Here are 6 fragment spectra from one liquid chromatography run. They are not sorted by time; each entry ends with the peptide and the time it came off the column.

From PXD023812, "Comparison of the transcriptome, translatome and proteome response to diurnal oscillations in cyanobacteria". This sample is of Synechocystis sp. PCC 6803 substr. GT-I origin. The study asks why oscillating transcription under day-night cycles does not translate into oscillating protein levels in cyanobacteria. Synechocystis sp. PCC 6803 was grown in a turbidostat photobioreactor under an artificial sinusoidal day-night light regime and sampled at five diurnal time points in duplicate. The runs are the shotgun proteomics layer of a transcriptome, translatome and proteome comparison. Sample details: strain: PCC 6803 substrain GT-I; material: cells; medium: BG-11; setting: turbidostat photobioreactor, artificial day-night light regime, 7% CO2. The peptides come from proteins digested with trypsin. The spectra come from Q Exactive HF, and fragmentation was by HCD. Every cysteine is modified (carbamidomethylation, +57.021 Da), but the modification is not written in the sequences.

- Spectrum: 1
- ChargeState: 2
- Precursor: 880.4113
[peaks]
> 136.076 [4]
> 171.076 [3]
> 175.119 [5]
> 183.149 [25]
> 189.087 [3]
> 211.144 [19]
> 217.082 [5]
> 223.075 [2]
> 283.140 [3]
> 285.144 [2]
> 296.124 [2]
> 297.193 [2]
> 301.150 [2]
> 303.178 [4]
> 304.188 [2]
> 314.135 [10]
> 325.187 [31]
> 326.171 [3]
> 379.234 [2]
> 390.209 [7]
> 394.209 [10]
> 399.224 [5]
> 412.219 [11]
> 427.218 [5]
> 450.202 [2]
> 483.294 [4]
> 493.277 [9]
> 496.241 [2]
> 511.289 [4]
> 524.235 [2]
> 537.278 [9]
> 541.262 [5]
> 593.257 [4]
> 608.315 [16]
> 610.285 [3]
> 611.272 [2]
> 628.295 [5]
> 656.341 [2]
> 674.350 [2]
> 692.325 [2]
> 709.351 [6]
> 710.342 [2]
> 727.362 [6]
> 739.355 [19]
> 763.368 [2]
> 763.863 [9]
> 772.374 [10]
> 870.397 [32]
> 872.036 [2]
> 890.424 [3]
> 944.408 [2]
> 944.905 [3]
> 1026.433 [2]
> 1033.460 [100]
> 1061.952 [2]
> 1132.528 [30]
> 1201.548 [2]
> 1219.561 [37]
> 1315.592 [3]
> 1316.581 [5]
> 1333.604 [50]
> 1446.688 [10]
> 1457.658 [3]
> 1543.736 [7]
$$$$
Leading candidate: TDPLNSVYMMAFSGAR - 0.99
Peak identities:
| m/z | ion |
|---|---|
| 136.076 | imm. Y |
| 175.119 | y1+ |
| 183.149 | int(PL-CO) |
| 189.087 | a2+ |
| 211.144 | int(PL) |
| 217.082 | b2+ |
| 283.140 | int(NSV-H2O) |
| 296.124 | b3-H2O+ |
| 301.150 | int(NSV) |
| 303.178 | y3+ |
| 314.135 | b3+ |
| 325.187 | int(PLN) |
| 326.171 | int(DPL) |
| 390.209 | y4+ |
| 399.224 | a4+ |
| 412.219 | int(PLNS) |
| 427.218 | b4+ |
| 511.289 | int(PLNSV) |
| 524.235 | b5-NH3+ |
| 537.278 | y5+ |
| 541.262 | b5+ |
| 608.315 | y6+ |
| 610.285 | y11++ |
| 611.272 | b6-NH3+ |
| 628.295 | b6+ |
| 674.350 | int(PLNSVY) |
| 709.351 | b7-H2O+ |
| 710.342 | b7-NH3+ |
| 727.362 | b7+ |
| 739.355 | y7+ |
| 763.368 | y14-H2O++ |
| 763.863 | y14-NH3++ |
| 772.374 | y14++ |
| 870.397 | y8+ |
| 890.424 | b8+ |
| 1033.460 | y9+ |
| 1132.528 | y10+ |
| 1201.548 | y11-H2O+ |
| 1219.561 | y11+ |
| 1315.592 | y12-H2O+ |
| 1316.581 | y12-NH3+ |
| 1333.604 | y12+ |
| 1446.688 | y13+ |
| 1543.736 | y14+ |
Elution time: 61.7 minutes

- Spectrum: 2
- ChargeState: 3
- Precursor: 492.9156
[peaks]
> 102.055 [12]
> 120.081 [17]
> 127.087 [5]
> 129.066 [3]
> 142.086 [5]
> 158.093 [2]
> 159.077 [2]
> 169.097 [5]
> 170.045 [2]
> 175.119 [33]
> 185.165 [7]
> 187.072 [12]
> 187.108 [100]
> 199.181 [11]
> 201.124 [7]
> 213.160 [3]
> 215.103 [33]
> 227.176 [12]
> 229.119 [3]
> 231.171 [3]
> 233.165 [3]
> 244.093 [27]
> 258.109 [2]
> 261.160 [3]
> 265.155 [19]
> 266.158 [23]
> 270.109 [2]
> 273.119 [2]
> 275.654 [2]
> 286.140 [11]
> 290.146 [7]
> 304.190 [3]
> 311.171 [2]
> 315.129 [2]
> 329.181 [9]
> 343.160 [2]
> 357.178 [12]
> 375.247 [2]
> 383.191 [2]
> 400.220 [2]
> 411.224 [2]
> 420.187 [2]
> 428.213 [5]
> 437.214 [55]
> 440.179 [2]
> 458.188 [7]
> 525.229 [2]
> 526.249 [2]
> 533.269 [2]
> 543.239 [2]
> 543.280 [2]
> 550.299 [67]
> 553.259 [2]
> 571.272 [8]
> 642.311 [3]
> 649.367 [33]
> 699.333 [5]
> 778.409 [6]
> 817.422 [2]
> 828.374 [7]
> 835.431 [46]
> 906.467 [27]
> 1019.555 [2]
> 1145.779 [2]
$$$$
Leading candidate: DVAGDLAGEVLFDR - 0.99
Peak identities:
| m/z | ion |
|---|---|
| 102.055 | imm. E |
| 120.081 | imm. F |
| 129.066 | int(AG) |
| 158.093 | y1-NH3+ |
| 159.077 | int(GE-CO) |
| 175.119 | y1+ |
| 185.165 | int(VL-CO) |
| 187.072 | int(GE) |
| 187.108 | a2+ |
| 201.124 | int(DL-CO) |
| 213.160 | int(VL) |
| 215.103 | b2+ |
| 229.119 | int(DL) |
| 233.165 | int(LF-CO) |
| 244.093 | int(AGD) |
| 258.109 | int(AGE) |
| 261.160 | int(LF) |
| 273.119 | y2-NH3+ |
| 275.654 | y4++ |
| 286.140 | b3+ |
| 290.146 | y2+ |
| 343.160 | b4+ |
| 357.178 | int(AGDL) |
| 420.187 | y3-NH3+ |
| 437.214 | y3+ |
| 440.179 | b5-H2O+ |
| 458.188 | b5+ |
| 533.269 | y4-NH3+ |
| 543.280 | a6+ |
| 550.299 | y4+ |
| 553.259 | b6-H2O+ |
| 571.272 | b6+ |
| 642.311 | b7+ |
| 649.367 | y5+ |
| 699.333 | b8+ |
| 778.409 | y6+ |
| 817.422 | y7-H2O+ |
| 828.374 | b9+ |
| 835.431 | y7+ |
| 906.467 | y8+ |
| 1019.555 | y9+ |
Elution time: 60.3 minutes

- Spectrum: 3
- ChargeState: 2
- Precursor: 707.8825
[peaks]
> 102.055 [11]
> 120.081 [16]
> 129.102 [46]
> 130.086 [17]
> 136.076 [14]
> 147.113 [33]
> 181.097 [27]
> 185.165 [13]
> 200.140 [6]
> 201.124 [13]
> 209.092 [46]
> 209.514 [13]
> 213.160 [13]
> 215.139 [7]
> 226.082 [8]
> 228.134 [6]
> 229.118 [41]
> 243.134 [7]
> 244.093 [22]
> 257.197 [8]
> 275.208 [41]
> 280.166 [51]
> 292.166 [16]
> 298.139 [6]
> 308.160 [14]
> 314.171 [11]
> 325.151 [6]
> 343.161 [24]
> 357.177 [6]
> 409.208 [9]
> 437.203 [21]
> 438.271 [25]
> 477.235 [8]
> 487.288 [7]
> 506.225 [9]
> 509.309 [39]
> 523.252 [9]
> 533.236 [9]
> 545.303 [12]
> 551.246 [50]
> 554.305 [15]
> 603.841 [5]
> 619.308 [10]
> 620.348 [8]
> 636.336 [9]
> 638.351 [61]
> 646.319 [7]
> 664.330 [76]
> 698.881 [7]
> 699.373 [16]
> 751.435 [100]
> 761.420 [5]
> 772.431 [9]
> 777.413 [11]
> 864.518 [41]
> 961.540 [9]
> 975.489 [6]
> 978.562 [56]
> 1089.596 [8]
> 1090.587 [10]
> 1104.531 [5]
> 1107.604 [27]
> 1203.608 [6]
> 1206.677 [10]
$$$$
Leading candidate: [-17.0265]-QPVENIIEAYKK - 0.99
Peak identities:
| m/z | ion |
|---|---|
| 102.055 | imm. E |
| 129.102 | y1-H2O+ |
| 130.086 | y1-NH3+ |
| 136.076 | imm. Y |
| 147.113 | y1+ |
| 181.097 | a2+ |
| 200.140 | int(NI-CO) |
| 201.124 | int(VE-CO) |
| 209.092 | b2+ |
| 215.139 | int(IE-CO) |
| 226.082 | int(EN-H2O) |
| 228.134 | int(NI) |
| 229.118 | int(VE) |
| 243.134 | int(IE) |
| 244.093 | int(EN) |
| 257.197 | y2-H2O+ |
| 275.208 | y2+ |
| 280.166 | a3+ |
| 292.166 | int(YK) |
| 308.160 | b3+ |
| 314.171 | int(IEA) |
| 325.151 | int(VEN-H2O) |
| 343.161 | int(VEN) |
| 357.177 | int(ENI) |
| 409.208 | a4+ |
| 437.203 | b4+ |
| 438.271 | y3+ |
| 477.235 | int(IEAY) |
| 509.309 | y4+ |
| 523.252 | a5+ |
| 533.236 | b5-H2O+ |
| 545.303 | y9-H2O++ |
| 551.246 | b5+ |
| 554.305 | y9++ |
| 603.841 | y10++ |
| 636.336 | a6+ |
| 638.351 | y5+ |
| 646.319 | b6-H2O+ |
| 664.330 | b6+ |
| 698.881 | precursor-H2O++ |
| 699.373 | precursor-NH3++ |
| 751.435 | y6+ |
| 777.413 | b7+ |
| 864.518 | y7+ |
| 961.540 | y8-NH3+ |
| 978.562 | y8+ |
| 1089.596 | y9-H2O+ |
| 1090.587 | y9-NH3+ |
| 1107.604 | y9+ |
| 1206.677 | y10+ |
Elution time: 48.5 minutes

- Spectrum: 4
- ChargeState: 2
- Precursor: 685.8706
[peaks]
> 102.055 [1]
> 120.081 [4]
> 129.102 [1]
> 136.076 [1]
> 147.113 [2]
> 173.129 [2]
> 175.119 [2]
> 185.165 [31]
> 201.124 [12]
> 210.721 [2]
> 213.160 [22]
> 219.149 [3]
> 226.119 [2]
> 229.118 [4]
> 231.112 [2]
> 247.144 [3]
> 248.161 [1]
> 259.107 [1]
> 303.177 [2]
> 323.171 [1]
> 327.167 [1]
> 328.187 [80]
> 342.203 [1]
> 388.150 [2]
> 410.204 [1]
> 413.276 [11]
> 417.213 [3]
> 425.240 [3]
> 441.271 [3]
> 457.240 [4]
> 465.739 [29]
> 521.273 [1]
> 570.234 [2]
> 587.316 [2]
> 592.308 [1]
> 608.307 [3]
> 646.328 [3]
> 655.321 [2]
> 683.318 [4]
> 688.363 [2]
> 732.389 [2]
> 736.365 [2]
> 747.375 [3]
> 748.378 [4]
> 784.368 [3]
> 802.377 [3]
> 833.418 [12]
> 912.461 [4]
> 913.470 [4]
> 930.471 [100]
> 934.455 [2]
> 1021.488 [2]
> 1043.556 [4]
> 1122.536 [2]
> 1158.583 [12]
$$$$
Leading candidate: VIDIPPQSCITK - 0.99
Peak identities:
| m/z | ion |
|---|---|
| 129.102 | y1-H2O+ |
| 147.113 | y1+ |
| 185.165 | a2+ |
| 201.124 | int(ID-CO) |
| 213.160 | b2+ |
| 226.119 | int(PQ) |
| 229.118 | int(ID) |
| 248.161 | y2+ |
| 323.171 | int(PPQ) |
| 328.187 | b3+ |
| 342.203 | int(IDI) |
| 410.204 | int(PPQS) |
| 413.276 | a4+ |
| 417.213 | y7++ |
| 441.271 | b4+ |
| 465.739 | y8++ |
| 521.273 | y4+ |
| 570.234 | int(PPQSC) |
| 608.307 | y5+ |
| 683.318 | int(PPQSCI) |
| 736.365 | y6+ |
| 833.418 | y7+ |
| 912.461 | y8-H2O+ |
| 913.470 | y8-H2O+ 13C |
| 930.471 | y8+ |
| 1043.556 | y9+ |
| 1158.583 | y10+ |
Elution time: 37.9 minutes

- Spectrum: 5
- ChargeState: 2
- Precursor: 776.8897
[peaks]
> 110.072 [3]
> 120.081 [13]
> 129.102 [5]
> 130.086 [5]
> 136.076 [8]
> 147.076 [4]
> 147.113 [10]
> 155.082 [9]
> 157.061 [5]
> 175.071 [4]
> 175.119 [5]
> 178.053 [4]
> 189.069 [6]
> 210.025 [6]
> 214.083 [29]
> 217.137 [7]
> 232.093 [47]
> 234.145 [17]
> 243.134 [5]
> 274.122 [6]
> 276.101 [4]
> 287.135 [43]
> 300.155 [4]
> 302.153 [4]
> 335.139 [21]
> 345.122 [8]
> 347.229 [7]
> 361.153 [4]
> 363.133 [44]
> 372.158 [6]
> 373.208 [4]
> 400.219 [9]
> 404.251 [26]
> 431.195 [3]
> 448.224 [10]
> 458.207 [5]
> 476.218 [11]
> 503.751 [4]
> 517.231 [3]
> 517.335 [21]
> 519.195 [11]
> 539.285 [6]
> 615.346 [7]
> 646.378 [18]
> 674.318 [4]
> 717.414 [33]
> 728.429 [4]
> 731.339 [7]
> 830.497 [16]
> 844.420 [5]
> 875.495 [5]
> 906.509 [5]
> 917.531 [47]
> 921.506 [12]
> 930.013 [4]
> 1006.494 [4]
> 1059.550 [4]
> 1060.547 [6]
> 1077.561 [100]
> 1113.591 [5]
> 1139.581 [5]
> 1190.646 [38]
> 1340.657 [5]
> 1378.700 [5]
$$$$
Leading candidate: SSGMICSLAELGLSK - 0.99
Peak identities:
| m/z | ion |
|---|---|
| 129.102 | y1-H2O+ |
| 130.086 | y1-NH3+ |
| 147.076 | a2+ |
| 147.113 | y1+ |
| 157.061 | b2-H2O+ |
| 175.071 | b2+ |
| 189.069 | int(GM) |
| 214.083 | b3-H2O+ |
| 232.093 | b3+ |
| 234.145 | y2+ |
| 243.134 | int(EL) |
| 274.122 | int(IC) |
| 276.101 | int(SGM) |
| 300.155 | int(ELG) |
| 302.153 | int(GMI) |
| 335.139 | a4+ |
| 345.122 | b4-H2O+ |
| 347.229 | y3+ |
| 361.153 | int(ICS) |
| 363.133 | b4+ |
| 404.251 | y4+ |
| 448.224 | a5+ |
| 458.207 | b5-H2O+ |
| 476.218 | b5+ |
| 517.335 | y5+ |
| 539.285 | y10++ |
| 646.378 | y6+ |
| 717.414 | y7+ |
| 830.497 | y8+ |
| 917.531 | y9+ |
| 1059.550 | y10-H2O+ |
| 1077.561 | y10+ |
| 1190.646 | y11+ |
| 1378.700 | y13+ |
Elution time: 53.8 minutes

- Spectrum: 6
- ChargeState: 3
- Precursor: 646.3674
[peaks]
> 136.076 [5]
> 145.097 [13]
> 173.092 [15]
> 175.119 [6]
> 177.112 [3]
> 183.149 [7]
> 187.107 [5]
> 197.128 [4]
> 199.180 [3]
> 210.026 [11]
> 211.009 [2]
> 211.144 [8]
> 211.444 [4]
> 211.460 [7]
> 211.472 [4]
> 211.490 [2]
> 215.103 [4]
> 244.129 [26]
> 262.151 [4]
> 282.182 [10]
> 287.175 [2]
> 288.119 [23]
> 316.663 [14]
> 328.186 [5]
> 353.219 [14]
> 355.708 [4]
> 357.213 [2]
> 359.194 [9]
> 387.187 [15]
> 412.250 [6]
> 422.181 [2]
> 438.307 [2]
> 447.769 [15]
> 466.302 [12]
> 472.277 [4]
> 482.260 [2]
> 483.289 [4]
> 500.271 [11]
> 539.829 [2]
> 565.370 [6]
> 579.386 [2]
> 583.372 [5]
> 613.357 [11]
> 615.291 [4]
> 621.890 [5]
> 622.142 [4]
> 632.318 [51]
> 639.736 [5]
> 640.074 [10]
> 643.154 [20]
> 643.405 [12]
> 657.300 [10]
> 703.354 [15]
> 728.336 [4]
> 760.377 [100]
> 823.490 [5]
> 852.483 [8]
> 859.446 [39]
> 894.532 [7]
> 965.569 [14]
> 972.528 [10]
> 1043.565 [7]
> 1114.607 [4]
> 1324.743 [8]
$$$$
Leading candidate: TADVIIPLAALVGAPLCSR - 0.99
Peak identities:
| m/z | ion |
|---|---|
| 145.097 | a2+ |
| 173.092 | b2+ |
| 175.119 | y1+ |
| 183.149 | int(IP-CO) |
| 187.107 | int(DV-CO) |
| 211.144 | int(IP) |
| 215.103 | int(DV) |
| 262.151 | y2+ |
| 282.182 | int(PLA) |
| 288.119 | b3+ |
| 316.663 | y5++ |
| 328.186 | int(DVI) |
| 353.219 | int(PLAA) |
| 359.194 | a4+ |
| 387.187 | b4+ |
| 422.181 | y3+ |
| 466.302 | int(PLAAL) |
| 472.277 | a5+ |
| 482.260 | b5-H2O+ |
| 500.271 | b5+ |
| 565.370 | int(PLAALV) |
| 613.357 | b6+ |
| 615.291 | y5-NH3+ |
| 632.318 | y5+ |
| 703.354 | y6+ |
| 760.377 | y7+ |
| 823.490 | b8+ |
| 859.446 | y8+ |
| 894.532 | b9+ |
| 965.569 | b10+ |
| 972.528 | y9+ |
| 1043.565 | y10+ |
| 1114.607 | y11+ |
| 1324.743 | y13+ |
Elution time: 72.9 minutes